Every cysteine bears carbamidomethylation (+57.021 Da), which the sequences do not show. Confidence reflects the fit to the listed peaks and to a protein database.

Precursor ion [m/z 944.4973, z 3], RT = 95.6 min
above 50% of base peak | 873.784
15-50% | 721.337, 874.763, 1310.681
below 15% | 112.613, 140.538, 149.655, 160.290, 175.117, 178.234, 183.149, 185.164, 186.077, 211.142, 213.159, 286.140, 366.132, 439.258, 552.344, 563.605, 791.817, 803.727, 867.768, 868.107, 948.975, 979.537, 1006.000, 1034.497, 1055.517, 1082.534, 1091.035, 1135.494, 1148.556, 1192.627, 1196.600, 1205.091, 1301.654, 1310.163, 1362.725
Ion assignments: y1 at 175.117; y12++ at 721.337; y17++ at 1006.000; y18++ at 1034.497; y19++ at 1091.035; y20++ at 1148.556; y21++ at 1205.091; y23++ at 1310.163; y23+++ at 873.784; b2 at 213.159; y19-NH3++ at 1082.534; y21-NH3++ at 1196.600; y23-NH3++ at 1301.654; a2 at 185.164; internal DIG at 286.140; internal PLLD at 439.258
Peptide call: LVPLLDIGDIIIDGGNSEYRDTMRR [highly likely, 90%]
PTMs: none
Elemental formula: C122H203N35O40S

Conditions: The protease used was trypsin. For these measurements the instrument was Orbitrap Fusion Lumos and fragmentation was done by HCD.